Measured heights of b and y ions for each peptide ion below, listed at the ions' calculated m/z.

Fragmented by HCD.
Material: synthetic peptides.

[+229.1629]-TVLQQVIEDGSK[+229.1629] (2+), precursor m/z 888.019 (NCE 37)
331.218=54 <b1+>
376.276=22 <y1+>
430.286=64 <b2+>
463.308=10 <y2+>
520.329=100 <y3+>
543.370=48 <b3+>
635.356=24 <y4+>
671.429=37 <b4+>
764.399=26 <y5+>
799.488=40 <b5+>
877.483=29 <y6+>
898.556=26 <b6+>
976.551=17 <y7+>
1011.640=11 <b7+>
1104.610=11 <y8+>
1140.683=6 <b8+>
1232.668=9 <y9+>
1255.710=14 <b9+>
1312.731=1 <b10+>
1345.752=9 <y10+>
1399.763=1 <b11+>
1444.821=4 <y11+>

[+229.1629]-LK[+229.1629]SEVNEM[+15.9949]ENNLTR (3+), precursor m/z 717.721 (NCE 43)
175.119=69 <y1+>
276.167=15 <y2+>
343.254=28 <b1+>
350.760=14 <b2++>
389.251=9 <y3+>
394.276=16 <b3++>
458.797=100 <b4++>
503.294=9 <y4+>
508.331=25 <b5++>
565.353=55 <b6++>
617.337=25 <y5+>
629.874=41 <b7++>
700.512=3 <b2+>
703.392=3 <b8++>
746.379=16 <y6+>
787.544=1 <b3+>
1015.655=3 <b5+>
1129.698=3 <b6+>
1258.741=2 <b7+>

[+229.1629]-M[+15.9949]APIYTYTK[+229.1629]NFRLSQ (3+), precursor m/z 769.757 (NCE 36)
147.076=35 <y1+>
234.108=41 <y2+>
347.193=6 <y3+>
377.206=65 <b1+>
448.243=53 <b2+>
503.294=18 <y4+>
561.335=24 <y7++>
611.859=18 <y8++>
650.362=18 <y5+>
658.380=35 <b4+>
693.391=29 <y9++>
743.914=24 <y10++>
764.405=65 <y6+>
772.433=12 <b9++>
821.443=18 <b5+>
825.446=24 <y11++>
881.988=6 <y12++>
902.989=6 <b11++>
922.491=24 <b6+>
930.514=100 <y13++>
966.033=47 <y14++>
981.040=12 <b12++>
1037.582=6 <b13++>
1121.663=12 <y7+>
1222.711=12 <y8+>
1385.774=12 <y9+>
1486.822=6 <y10+>
1649.885=6 <y11+>

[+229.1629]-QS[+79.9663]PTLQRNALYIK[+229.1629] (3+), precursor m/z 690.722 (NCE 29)
358.229=15 <b1+>
376.276=34 <y1+>
489.360=14 <y2+>
525.227=13 <b2+>
553.848=6 <y7++>
560.789=6 <b7++>
653.329=4 <b9++>
674.419=8 <y9++>
709.871=5 <b10++>
765.507=8 <y4+>
773.469=100 <y11++>
791.403=3 <b11++>
836.544=3 <y5+>
847.945=3 <b12++>
856.969=1 <y12++>
950.587=5 <y6+>

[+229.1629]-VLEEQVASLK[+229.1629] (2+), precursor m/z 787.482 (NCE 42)
329.239=100 <b1+>
376.276=57 <y1+>
442.323=40 <b2+>
489.360=20 <y2+>
571.365=38 <b3+>
576.392=26 <y3+>
647.429=26 <y4+>
700.408=33 <b4+>
746.497=11 <y5+>
828.466=38 <b5+>
874.556=4 <y6+>
927.535=14 <b6+>
998.572=9 <b7+>
1003.599=4 <y7+>
1085.604=4 <b8+>
1132.641=3 <y8+>
1245.725=3 <y9+>

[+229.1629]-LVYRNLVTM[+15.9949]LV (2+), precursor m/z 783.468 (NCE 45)
118.086=6 <y1+>
231.170=33 <y2+>
343.254=100 <b1+>
438.269=58 <b5++>
442.323=97 <b2+>
494.811=29 <b6++>
544.345=21 <b7++>
594.869=23 <b8++>
605.386=48 <b3+>
691.406=4 <y6+>
761.487=8 <b4+>
875.530=7 <b5+>
988.614=8 <b6+>
1087.682=5 <b7+>
1188.730=3 <b8+>

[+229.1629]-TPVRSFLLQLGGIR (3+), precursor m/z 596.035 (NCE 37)
175.119=100 <y1+>
331.218=50 <b1+>
342.224=25 <b4++>
402.246=25 <y4+>
515.330=50 <y5+>
515.816=25 <b7++>
572.358=25 <b8++>
636.387=75 <b9++>
643.389=50 <y6+>
721.440=25 <b11++>
728.443=50 <y13++>
749.951=75 <b12++>
756.473=50 <y7+>

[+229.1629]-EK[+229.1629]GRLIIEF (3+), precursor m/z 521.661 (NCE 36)
166.086=100 <y1+>
295.129=10 <y2+>
358.739=13 <b2++>
359.213=17 <b1+>
387.250=7 <b3++>
465.300=43 <b4++>
521.842=47 <b5++>
578.384=73 <b6++>
602.884=33 <y8++>
634.926=50 <b7++>
699.448=63 <b8++>
847.504=13 <y7+>

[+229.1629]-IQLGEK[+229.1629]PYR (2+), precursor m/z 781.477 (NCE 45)
175.119=73 <y1+>
338.182=7 <y2+>
343.254=91 <b1+>
396.750=6 <y4++>
435.235=53 <y3+>
471.313=100 <b2+>
564.363=5 <b6++>
584.397=23 <b3+>
641.418=26 <b4+>
770.461=41 <b5+>
792.493=47 <y4+>
921.536=4 <y5+>
978.557=21 <y6+>
1091.641=16 <y7+>
1219.700=22 <y8+>

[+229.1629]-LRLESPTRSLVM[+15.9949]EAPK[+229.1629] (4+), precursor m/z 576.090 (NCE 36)
237.168=34 <y2++>
250.181=7 <b2++>
371.245=14 <b4++>
376.276=28 <y1+>
414.761=3 <b5++>
473.328=100 <y2+>
494.638=7 <b11+++>
543.650=7 <b12+++>
544.366=14 <y3+>
586.664=21 <b13+++>
610.343=10 <b14+++>
673.408=7 <y4+>
879.493=3 <b13++>

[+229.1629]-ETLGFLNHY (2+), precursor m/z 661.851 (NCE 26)
182.081=1 <y1+>
319.140=41 <y2+>
359.213=5 <b1+>
433.183=16 <y3+>
460.260=3 <b2+>
546.267=4 <y4+>
571.314=49 <b8++>
573.345=8 <b3+>
630.366=14 <b4+>
693.336=1 <y5+>
777.434=35 <b5+>
890.518=38 <b6+>
964.489=2 <y8+>
1004.561=100 <b7+>